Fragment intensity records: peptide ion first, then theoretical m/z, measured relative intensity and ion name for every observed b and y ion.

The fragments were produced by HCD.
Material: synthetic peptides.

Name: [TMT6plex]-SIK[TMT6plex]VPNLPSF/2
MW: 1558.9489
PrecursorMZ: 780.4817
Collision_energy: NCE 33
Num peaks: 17
253.118 7 y2
317.202 4 b1
350.171 40 y3
430.286 3 b2
463.255 6 y4
492.336 2 b5^2
549.358 66 b6^2
605.900 100 b7^2
654.426 6 b8^2
674.351 8 y6
697.942 14 b9^2
773.419 2 y7
787.544 14 b3
886.613 20 b4
1097.708 8 b6
1130.677 1 y8
1210.792 10 b7

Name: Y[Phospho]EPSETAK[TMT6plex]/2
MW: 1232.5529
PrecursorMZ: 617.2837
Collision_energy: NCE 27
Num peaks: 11
373.080 8 b2
376.276 6 y1
431.248 100 y6^2
447.313 9 y2
495.769 1 y7^2
548.361 13 y3
557.164 2 b4
677.403 9 y4
686.207 2 b5
764.435 4 y5
861.488 10 y6

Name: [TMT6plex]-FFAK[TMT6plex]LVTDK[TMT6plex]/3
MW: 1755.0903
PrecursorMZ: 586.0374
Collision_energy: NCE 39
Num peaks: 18
376.276 100 y1
377.239 30 b1
476.805 40 b4^2
491.303 16 y2
524.307 20 b2
533.347 49 b5^2
581.384 17 y6^2
582.881 47 b6^2
592.350 59 y3
595.344 12 b3
616.903 19 y7^2
633.405 10 b7^2
690.437 48 y8^2
690.918 73 b8^2
691.419 79 y4
804.503 25 y5
952.602 3 b4
1065.686 3 b5

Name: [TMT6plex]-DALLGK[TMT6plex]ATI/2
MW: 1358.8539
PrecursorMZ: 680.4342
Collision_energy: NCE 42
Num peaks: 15
132.102 1 y1
233.150 3 y2
345.197 100 b1
416.234 84 b2
528.845 28 b6^2
529.318 79 b3
564.363 15 b7^2
614.887 7 b8^2
642.402 33 b4
661.445 9 y4
699.424 14 b5
718.466 31 y5
831.550 17 y6
944.634 8 y7
1015.671 10 y8

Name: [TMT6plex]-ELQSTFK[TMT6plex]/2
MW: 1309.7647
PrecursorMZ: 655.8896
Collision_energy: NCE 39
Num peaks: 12
359.213 100 b1
376.276 47 y1
472.297 40 b2
523.344 25 y2
600.355 35 b3
624.392 18 y3
687.387 16 b4
711.424 29 y4
788.435 13 b5
839.482 15 y5
935.504 7 b6
952.567 19 y6

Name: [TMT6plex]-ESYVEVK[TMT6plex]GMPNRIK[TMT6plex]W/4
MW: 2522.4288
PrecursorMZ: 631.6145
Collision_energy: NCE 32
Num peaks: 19
359.213 23 b1
446.245 8 b2
521.822 8 y6^2
529.990 8 y9^3
562.355 38 y2
563.013 100 y10^3
606.027 23 y11^3
609.308 31 b3
615.853 31 y8^2
617.006 46 b12^3
639.050 8 y12^3
647.376 31 b7^2
675.439 23 y3
675.887 38 b8^2
693.404 8 y13^3
708.377 15 b4
722.415 38 y14^3
741.407 54 b9^2
837.419 31 b5

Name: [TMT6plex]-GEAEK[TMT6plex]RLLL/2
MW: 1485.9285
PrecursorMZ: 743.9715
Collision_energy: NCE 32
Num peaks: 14
287.192 6 b1
416.234 26 b2
436.318 48 y5^2
487.271 10 b3
514.371 6 y4
536.358 44 y7^2
565.340 56 b6^2
600.879 7 y8^2
616.314 56 b4
621.882 33 b7^2
678.424 100 b8^2
871.629 50 y5
1071.709 13 y7
1200.751 5 y8

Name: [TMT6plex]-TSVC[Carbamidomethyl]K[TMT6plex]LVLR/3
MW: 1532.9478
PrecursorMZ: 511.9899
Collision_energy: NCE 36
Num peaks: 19
175.119 100 y1
288.203 7 y2
331.218 11 b1
387.271 5 y3
418.250 11 b2
429.310 3 y5^2
500.355 4 y4
509.326 6 y6^2
517.318 13 b3
517.807 67 b5^2
558.860 6 y7^2
574.349 80 b6^2
602.376 22 y8^2
623.883 73 b7^2
677.349 3 b4
680.425 42 b8^2
1017.644 2 y6
1147.691 3 b6
1203.745 4 y8

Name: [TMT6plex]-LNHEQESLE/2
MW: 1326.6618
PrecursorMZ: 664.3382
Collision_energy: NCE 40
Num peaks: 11
148.060 12 y1
261.145 8 y2
343.254 23 b1
362.203 100 b4^2
426.232 86 b5^2
457.297 100 b2
490.754 31 b6^2
534.270 11 b7^2
594.356 77 b3
723.399 65 b4
851.457 9 b5

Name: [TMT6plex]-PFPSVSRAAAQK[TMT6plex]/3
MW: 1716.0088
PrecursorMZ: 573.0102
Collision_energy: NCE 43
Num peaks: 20
327.223 6 b1
376.276 92 y1
437.277 7 y6^2
474.291 100 b2
500.793 20 b7^2
504.334 49 y2
530.327 6 y8^2
571.344 6 b3
575.371 64 y3
607.348 7 b10^2
622.370 84 y10^2
646.409 47 y4
658.376 53 b4
671.377 6 b11^2
695.904 21 y11^2
717.446 42 y5
757.445 31 b5
844.477 7 b6
1243.732 15 y10
1390.800 9 y11

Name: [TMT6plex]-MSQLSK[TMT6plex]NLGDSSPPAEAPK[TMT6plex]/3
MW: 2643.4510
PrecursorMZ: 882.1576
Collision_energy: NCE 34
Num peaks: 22
361.211 13 b1
376.276 13 y1
421.253 10 y6^2
448.243 7 b2
469.779 87 y7^2
473.328 100 y2
544.366 33 y3
567.341 7 b6^2
576.301 7 b3
624.363 13 b7^2
673.408 10 y4
680.905 10 b8^2
689.385 7 b4
709.416 7 b9^2
744.445 7 y5
766.929 47 b10^2
810.445 13 b11^2
841.498 20 y6
853.961 27 b12^2
938.551 30 y7
1051.054 3 b16^2
1112.615 10 y9

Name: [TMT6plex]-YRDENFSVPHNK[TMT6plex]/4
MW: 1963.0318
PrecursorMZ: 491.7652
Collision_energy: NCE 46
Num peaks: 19
275.171 5 b2^2
314.192 27 y3^2
332.684 31 b3^2
362.719 4 y4^2
376.276 47 y1
393.234 9 b1
397.206 27 b4^2
454.227 82 b5^2
490.319 100 y2
527.761 42 b6^2
571.277 79 b7^2
620.812 8 b8^2
627.378 19 y3
664.362 4 b3
724.430 9 y4
793.404 5 b4
907.447 14 b5
1054.516 7 b6
1141.548 11 b7